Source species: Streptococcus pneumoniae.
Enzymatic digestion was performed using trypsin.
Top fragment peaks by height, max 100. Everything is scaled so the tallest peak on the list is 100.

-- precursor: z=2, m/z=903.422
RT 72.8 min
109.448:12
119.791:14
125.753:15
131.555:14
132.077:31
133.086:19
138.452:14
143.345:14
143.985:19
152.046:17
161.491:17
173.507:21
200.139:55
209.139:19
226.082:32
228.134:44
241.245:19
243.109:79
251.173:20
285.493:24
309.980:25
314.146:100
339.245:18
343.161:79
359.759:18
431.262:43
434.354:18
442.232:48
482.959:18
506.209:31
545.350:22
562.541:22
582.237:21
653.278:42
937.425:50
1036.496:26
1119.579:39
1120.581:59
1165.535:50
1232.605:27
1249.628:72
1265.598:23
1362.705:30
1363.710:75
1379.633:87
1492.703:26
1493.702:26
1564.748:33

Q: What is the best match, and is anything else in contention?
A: NQAIDVEVGNIFDEDK
Probability: 90%

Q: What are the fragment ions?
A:
y4	506.21
y5	653.28
y8	937.43
y9	1036.50
y10	1165.54
y12	1379.63
y13	1492.70
b2	243.11
b3	314.15
b2-17	226.08
y13+i	1493.70